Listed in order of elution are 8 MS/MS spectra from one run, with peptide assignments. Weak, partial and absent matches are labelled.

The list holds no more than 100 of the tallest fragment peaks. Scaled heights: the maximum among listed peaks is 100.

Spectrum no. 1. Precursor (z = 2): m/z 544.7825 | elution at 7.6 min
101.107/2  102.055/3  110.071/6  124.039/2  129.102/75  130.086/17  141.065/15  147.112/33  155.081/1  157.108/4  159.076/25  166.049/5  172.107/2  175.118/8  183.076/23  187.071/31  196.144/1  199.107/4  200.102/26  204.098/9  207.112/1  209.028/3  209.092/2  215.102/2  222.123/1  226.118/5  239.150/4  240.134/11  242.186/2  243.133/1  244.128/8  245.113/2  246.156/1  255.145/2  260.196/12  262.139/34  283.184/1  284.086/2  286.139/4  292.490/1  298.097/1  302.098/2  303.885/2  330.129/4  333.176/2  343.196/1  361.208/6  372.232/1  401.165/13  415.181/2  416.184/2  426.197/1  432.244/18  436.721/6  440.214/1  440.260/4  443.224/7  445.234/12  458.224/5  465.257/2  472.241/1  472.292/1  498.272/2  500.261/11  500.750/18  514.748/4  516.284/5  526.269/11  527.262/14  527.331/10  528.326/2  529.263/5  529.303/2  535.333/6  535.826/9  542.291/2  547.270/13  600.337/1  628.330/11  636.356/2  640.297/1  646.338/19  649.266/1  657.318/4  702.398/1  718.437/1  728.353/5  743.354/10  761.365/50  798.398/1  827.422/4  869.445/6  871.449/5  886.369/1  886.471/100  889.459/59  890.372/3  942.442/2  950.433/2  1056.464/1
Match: AQKDVDAVDK
Match confidence: 0.99
Mods: none
Protein: Protein S100-A1 (S100A1, P23297)
Residues: 48-57
Stretches of unproven order: A1-Q2
Annotated peaks:
ion	m/z
immonium K	101.107
y1-H2O	129.102
y1-NH3	130.086
y1	147.112
DA-CO internal	159.076
a2	172.107
b2-NH3	183.076
DA internal	187.071
b2	200.102
DV internal	215.102
y2-H2O	244.128
y2-NH3	245.113
y2	262.139
VDA internal	286.139
DVD internal	330.129
y3-H2O	343.196
y3	361.208
DVDA internal	401.165
b4-NH3	426.197
y4	432.244
y8-NH3²⁺	436.721
b4	443.224
y8²⁺	445.234
KDVD internal	458.224
y9-H2O²⁺	500.261
y9-NH3²⁺	500.750
y5-H2O	529.263
b5	542.291
y5	547.270
y6-H2O	628.330
b6-NH3	640.297
y6	646.338
b6	657.318
b7	728.353
y7-H2O	743.354
y7	761.365
b8	827.422
y8-H2O	871.449
y8	889.459
b9	942.442

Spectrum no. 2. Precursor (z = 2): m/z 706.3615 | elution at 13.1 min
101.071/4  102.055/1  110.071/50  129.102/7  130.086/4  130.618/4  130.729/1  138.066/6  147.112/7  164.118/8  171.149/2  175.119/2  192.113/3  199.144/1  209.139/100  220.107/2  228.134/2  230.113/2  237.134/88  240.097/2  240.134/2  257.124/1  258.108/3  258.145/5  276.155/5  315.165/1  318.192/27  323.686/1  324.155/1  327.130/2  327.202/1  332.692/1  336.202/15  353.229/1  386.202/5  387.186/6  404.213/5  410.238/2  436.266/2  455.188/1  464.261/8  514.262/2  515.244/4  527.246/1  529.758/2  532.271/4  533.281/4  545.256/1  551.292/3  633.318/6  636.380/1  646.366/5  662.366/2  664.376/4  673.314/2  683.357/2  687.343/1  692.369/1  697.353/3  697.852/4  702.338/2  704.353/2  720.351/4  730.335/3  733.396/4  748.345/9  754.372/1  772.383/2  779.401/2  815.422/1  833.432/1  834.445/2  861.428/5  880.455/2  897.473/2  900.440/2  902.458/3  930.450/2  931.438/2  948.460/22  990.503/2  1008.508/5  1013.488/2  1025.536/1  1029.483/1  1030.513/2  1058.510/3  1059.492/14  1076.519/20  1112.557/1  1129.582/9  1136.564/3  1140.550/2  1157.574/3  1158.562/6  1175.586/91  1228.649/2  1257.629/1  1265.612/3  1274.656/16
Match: HVVQSIS[Formyl]TQQEK
Match confidence: 0.85
Mods: formylation on S7
Protein: ATP synthase peripheral stalk subunit b, mitochondrial (ATP5PB, P24539)
Residues: 222-233
Stretches of unproven order: none
Annotated peaks:
ion	m/z
immonium Q	101.071
immonium E	102.055
immonium H	110.071
y1-H2O	129.102
y1-NH3	130.086
y1	147.112
VV-CO internal	171.149
VV internal	199.144
a2	209.139
VQ internal	228.134
TQ internal	230.113
b2	237.134
QE-H2O internal	240.097
QQ internal	257.124
QE internal	258.108
y2-H2O	258.145
y2	276.155
VQS internal	315.165
b3-H2O	318.192
b6-H2O²⁺	323.686
VVQ internal	327.202
b6²⁺	332.692
b3	336.202
y3-H2O	386.202
y3-NH3	387.186
y3	404.213
a4	436.266
b4	464.261
y4-H2O	514.262
y4-NH3	515.244
y9-H2O²⁺	529.758
y4	532.271
b5-H2O	533.281
b5	551.292
y5	633.318
a6	636.380
b6-H2O	646.366
b6	664.376
precursor-H2O²⁺	697.353
precursor-NH3²⁺	697.852
y6-H2O	730.335
y6	748.345
b7	779.401
y7	861.428
b8	880.455
y8-H2O	930.450
y8-NH3	931.438
y8	948.460
b9-H2O	990.503
b9	1008.508
y9-H2O	1058.510
y9-NH3	1059.492
y9	1076.519
b10	1136.564
y10-H2O	1157.574
y10-NH3	1158.562
y10	1175.586
y11-NH3	1257.629
b11	1265.612
y11	1274.656

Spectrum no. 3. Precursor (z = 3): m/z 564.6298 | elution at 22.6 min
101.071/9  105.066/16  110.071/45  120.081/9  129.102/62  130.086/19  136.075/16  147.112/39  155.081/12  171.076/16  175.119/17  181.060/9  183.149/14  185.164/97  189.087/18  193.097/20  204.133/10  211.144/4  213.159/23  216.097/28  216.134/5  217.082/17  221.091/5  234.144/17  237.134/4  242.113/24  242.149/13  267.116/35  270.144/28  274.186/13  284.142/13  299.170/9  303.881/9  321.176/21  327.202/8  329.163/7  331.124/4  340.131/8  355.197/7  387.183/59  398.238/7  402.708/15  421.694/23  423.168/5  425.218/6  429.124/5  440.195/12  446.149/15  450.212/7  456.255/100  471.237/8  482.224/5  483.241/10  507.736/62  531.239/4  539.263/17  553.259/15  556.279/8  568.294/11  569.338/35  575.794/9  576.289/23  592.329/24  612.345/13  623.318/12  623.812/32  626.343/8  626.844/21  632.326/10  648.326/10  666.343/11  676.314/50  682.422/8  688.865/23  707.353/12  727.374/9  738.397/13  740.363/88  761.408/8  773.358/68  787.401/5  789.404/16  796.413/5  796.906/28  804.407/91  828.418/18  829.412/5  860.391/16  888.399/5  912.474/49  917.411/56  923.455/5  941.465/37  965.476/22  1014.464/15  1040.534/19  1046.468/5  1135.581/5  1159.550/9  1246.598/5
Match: TS[Formyl]VIQGIHTDHNTLK
Match confidence: 0.50
Alternatives: T[Formyl]SVIQGIHTDHNTLK, 0.30; [Formyl]-TSVIQGIHTDHNTLK, 0.05
Too few site-determining ions to place the modification firmly.
Protein: Complex III assembly factor LYRM7 (LYRM7, Q5U5X0)
Residues: 68-82
Annotated peaks, assuming the first:
ion	m/z
immonium Q	101.071
immonium H	110.071
y1-H2O	129.102
y1-NH3	130.086
y1	147.112
a2	189.087
b2	217.082
y8²⁺	483.241
y10²⁺	568.294
y5	612.345
y11-H2O²⁺	623.318
y11-NH3²⁺	623.812
y11²⁺	632.326
y12²⁺	688.865
y6	727.374
y13²⁺	738.397
y14-NH3²⁺	787.401
y7	828.418
y8	965.476
y10	1135.581

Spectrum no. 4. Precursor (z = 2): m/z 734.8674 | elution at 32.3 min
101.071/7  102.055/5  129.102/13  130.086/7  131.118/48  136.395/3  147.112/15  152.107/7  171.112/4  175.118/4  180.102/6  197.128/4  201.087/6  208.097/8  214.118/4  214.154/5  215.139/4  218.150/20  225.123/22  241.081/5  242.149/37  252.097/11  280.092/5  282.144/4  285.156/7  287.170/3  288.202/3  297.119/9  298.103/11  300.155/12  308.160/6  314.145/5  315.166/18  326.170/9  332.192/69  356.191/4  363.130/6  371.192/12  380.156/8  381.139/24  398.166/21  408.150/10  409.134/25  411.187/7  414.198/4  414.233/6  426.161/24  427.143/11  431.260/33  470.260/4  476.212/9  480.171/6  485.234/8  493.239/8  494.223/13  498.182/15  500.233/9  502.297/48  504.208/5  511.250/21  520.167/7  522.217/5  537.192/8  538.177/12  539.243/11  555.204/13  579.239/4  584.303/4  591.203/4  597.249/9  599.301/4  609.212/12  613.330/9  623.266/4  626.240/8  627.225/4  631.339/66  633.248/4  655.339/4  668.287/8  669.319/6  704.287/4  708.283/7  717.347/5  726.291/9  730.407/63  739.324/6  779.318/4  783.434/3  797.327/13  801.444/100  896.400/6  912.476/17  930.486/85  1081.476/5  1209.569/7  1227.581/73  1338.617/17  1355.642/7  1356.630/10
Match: LQD[Dehydrated]AEEAVEAVNAK
Match confidence: 0.55
Alternatives: LQDAE[Dehydrated]EAVEAVNAK, 0.30
Too few site-determining ions to place the modification firmly.
Protein: Myosin-6 (MYH6, P13533)
Residues: 1399-1412
Annotated peaks, assuming the first:
ion	m/z
immonium Q	101.071
immonium E	102.055
y1-H2O	129.102
y1-NH3	130.086
y1	147.112
AV internal	171.112
AE internal	201.087
VN internal	214.118
a2	214.154
y2	218.150
b2-NH3	225.123
b2	242.149
D[Dehydrated]AE-H2O internal	280.092
EAV-H2O internal	282.144
AVN internal	285.156
QD[Dehydrated]A internal	297.119
D[Dehydrated]AE internal	298.103
EAV internal	300.155
y3-NH3	315.166
y3	332.192
AVNA internal	356.191
AVEA internal	371.192
EAVN internal	414.198
y4-NH3	414.233
QD[Dehydrated]AE internal	426.161
D[Dehydrated]AEE internal	427.143
y4	431.260
y5	502.297
a5	511.250
b5-NH3	522.217
b5	539.243
y6-H2O	613.330
y6	631.339
b6	668.287
y13-H2O²⁺	669.319
y7	730.407
b7	739.324
y8-H2O	783.434
y8	801.444
y9-H2O	912.476
y9	930.486
y12-H2O	1209.569
y12	1227.581
y13-NH3	1338.617
y13	1355.642

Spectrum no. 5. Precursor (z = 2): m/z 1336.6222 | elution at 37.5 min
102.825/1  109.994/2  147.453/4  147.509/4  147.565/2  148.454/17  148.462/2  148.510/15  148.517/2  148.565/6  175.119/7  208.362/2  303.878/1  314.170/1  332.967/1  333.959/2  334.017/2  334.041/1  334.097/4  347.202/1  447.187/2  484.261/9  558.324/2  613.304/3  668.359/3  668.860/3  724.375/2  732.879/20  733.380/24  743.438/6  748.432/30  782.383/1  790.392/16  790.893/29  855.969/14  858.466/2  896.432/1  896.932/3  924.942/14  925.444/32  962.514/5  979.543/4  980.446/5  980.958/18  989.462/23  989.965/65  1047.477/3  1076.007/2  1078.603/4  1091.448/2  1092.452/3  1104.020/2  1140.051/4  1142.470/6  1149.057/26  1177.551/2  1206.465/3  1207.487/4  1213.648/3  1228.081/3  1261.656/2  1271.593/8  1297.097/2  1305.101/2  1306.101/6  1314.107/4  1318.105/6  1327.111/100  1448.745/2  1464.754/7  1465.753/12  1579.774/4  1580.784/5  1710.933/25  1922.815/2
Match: ESTFLDEGPDDEQEVPLREHATR picked at isotope +2
Match confidence: 0.99
Mods: none
Protein: Microtubule-associated protein 1A (MAP1A, P78559)
Residues: 1726-1748
Stretches of unproven order: E1-D6, P9-D10, Q13-E14, P16-R18, A21-T22
Annotated peaks:
ion	m/z
y1	175.119
y3	347.202
b4-H2O	447.187
y4	484.261
y5	613.304
y11²⁺	668.359
y11²⁺+i	668.860
y12²⁺	732.879
y12²⁺+i	733.380
y13²⁺	790.392
y13²⁺+i	790.893
y15²⁺	896.432
y15²⁺+i	896.932
y16²⁺	924.942
y16²⁺+i	925.444
y8-NH3	962.514
y8	979.543
y17-NH3²⁺	980.958
y17²⁺	989.462
y17²⁺+i	989.965
y9	1078.603
b10	1091.448
b10+i	1092.452
b11	1206.465
precursor-NH3²⁺	1327.111
y12	1464.754
y12+i	1465.753
y13	1579.774
y13+i	1580.784

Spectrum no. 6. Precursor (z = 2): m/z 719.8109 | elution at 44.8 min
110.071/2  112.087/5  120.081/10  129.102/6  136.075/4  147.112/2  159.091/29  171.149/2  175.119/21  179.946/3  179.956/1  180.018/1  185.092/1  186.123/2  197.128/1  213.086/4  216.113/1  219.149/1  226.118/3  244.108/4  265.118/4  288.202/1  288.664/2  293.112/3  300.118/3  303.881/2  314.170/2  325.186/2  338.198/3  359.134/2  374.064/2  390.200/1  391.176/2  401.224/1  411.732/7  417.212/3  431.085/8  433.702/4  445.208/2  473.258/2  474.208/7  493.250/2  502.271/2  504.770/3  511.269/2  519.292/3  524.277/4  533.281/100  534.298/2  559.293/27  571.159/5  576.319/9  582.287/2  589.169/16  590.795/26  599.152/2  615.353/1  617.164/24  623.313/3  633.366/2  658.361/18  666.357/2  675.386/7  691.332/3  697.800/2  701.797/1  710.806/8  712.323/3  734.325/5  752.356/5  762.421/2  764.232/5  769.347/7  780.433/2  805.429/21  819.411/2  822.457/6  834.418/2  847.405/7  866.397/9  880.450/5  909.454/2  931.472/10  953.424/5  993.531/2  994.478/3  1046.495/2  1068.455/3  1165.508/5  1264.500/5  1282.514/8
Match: C[Pyro-carbamidomethyl]DDGWFVGTSRR
Match confidence: 0.75
Annotated peaks:
ion	m/z
immonium R-NH3	112.087
immonium F	120.081
immonium W	159.091
y1	175.119
GW-CO internal	216.113
GW internal	244.108
y6²⁺	338.198
DGW internal	359.134
b3	374.064
GWF internal	391.176
y3-NH3	401.224
y7²⁺	411.732
b4	431.085
y4-NH3	502.271
y8²⁺	504.770
y9-H2O²⁺	524.277
y9²⁺	533.281
y5-NH3	559.293
y5	576.319
y10-NH3²⁺	582.287
a5	589.169
y10²⁺	590.795
b5-H2O	599.152
b5	617.164
y6-NH3	658.361
y6	675.386
precursor-H2O²⁺	710.806
b6	764.232
y7-NH3	805.429
y7	822.457
b11	1264.500

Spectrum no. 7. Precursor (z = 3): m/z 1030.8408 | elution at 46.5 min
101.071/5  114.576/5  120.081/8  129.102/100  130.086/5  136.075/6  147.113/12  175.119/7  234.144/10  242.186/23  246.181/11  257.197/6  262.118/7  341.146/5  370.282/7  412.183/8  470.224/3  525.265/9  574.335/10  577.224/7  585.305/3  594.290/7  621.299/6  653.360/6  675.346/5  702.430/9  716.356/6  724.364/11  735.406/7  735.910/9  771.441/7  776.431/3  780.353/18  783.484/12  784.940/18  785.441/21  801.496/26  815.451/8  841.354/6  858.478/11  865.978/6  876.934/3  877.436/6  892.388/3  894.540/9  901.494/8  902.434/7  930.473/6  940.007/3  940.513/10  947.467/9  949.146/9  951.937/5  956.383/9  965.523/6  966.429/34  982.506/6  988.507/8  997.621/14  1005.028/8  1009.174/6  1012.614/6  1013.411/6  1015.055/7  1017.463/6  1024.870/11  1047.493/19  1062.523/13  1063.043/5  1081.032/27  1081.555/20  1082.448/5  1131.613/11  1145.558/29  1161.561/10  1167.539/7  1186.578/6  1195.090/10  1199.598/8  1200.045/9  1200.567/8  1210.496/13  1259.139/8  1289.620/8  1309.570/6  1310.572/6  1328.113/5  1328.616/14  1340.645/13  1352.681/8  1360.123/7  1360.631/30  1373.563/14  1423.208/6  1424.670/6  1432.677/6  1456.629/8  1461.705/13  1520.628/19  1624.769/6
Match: LKKPDQAIKGDQFVFYEDWGENM[Oxidation]VSK picked at isotope +2
Match confidence: 0.90
Mods: oxidation on M23
Protein: Acylamino-acid-releasing enzyme (APEH, P13798)
Residues: 194-219
Stretches of unproven order: L1-K2, P4-I8, K9-F13, E17-D18, G20-E21, N22-V24
Annotated peaks:
ion	m/z
immonium Q	101.071
immonium F	120.081
y1-H2O	129.102
y1-NH3	130.086
immonium Y	136.075
y1	147.113
y2	234.144
b2	242.186
PDQ internal	341.146
b3	370.282
PDQA internal	412.183
PDQAI internal	525.265
y5	594.290
b12-NH3²⁺	653.360
y7-CH4SO	716.356
b13²⁺	735.406
b13²⁺+i	735.910
b14-NH3²⁺	776.431
y7	780.353
b14²⁺	784.940
b14²⁺+i	785.441
b15²⁺	858.478
b8	894.540
y8-CH4SO	902.434
b16²⁺	940.007
b16²⁺+i	940.513
y8	966.429
y9-CH4SO	1017.463
y10	1210.496
y11-CH4SO	1309.570
y11-CH4SO+i	1310.572
y23-CH4SO²⁺	1328.113
y23-CH4SO²⁺+i	1328.616
y23²⁺	1360.123
y23²⁺+i	1360.631
y11	1373.563
y12-CH4SO	1456.629
y12	1520.628

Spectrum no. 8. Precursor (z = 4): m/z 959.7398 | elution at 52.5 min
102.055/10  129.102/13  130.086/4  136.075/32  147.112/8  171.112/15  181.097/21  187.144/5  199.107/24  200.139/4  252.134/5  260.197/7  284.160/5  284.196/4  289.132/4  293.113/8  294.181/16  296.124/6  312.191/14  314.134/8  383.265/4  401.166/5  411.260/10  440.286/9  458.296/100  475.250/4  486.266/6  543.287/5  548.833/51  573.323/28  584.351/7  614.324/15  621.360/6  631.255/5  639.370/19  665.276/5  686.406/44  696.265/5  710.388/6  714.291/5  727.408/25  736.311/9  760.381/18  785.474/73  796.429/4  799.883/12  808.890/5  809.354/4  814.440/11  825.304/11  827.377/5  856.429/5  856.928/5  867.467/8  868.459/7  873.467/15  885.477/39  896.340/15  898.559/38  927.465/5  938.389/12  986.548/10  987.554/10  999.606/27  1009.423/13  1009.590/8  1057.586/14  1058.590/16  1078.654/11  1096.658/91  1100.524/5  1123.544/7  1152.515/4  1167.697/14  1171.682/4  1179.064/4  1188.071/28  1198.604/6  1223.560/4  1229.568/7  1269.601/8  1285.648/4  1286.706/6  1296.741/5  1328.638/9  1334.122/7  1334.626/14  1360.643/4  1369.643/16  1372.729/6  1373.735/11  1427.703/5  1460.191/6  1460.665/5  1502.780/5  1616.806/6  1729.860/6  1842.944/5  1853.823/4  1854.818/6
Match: AKNTAGAISAPSESTETIIC[Carbamidomethyl]KDEYEAPTIVLDPTIK picked at isotope +2
Match confidence: 0.99
Mods: carbamidomethylation on C20
Protein: Titin (TTN, Q8WZ42)
Residues: 21277-21312
Stretches of unproven order: A1-K2, N3-A5, P11-E13, S14-T17, C20-D22, P33-T34
Annotated peaks:
ion	m/z
immonium E	102.055
y1-H2O	129.102
y1-NH3	130.086
immonium Y	136.075
y1	147.112
PT-CO internal	171.112
PT-H2O internal	181.097
PT internal	199.107
b2	200.139
y2	260.197
C[Carbamidomethyl]K internal	289.132
EY internal	293.113
PTI-H2O internal	294.181
PSE-H2O internal	296.124
PTI internal	312.191
PSE internal	314.134
PSES internal	401.166
PTIV internal	411.260
y4-H2O	440.286
y4	458.296
b5	486.266
b6	543.287
y10²⁺	548.833
y5	573.323
y11²⁺	584.351
b7	614.324
PSESTE internal	631.255
PTIVLD internal	639.370
y6	686.406
b8-NH3	710.388
b8	727.408
y7	785.474
b9-H2O	796.429
b17-H2O²⁺	799.883
b17²⁺	808.890
b9	814.440
b18-H2O²⁺	856.429
b18-H2O²⁺+i	856.928
b10-H2O	867.467
b10	885.477
y8	898.559
y9	999.606
y10-H2O	1078.654
y10	1096.658
b22²⁺	1123.544
y11	1167.697
b23-H2O²⁺	1179.064
b23²⁺	1188.071
b13	1198.604
b24²⁺	1269.601
y12	1296.741
b25²⁺	1334.122
b25²⁺+i	1334.626
b26-H2O²⁺	1360.643
b26²⁺	1369.643
b28-NH3²⁺	1460.191
b18	1729.860
b19	1842.944

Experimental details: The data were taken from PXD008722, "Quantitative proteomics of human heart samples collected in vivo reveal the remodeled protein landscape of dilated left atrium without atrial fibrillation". Sample origin: Homo sapiens. Conditions of this sample: material: right atrium biopsy; clinical group: mitral valve regurgitation; fraction: 12. Digested with trypsin. Spectra were acquired by HCD fragmentation; the instrument was Q Exactive.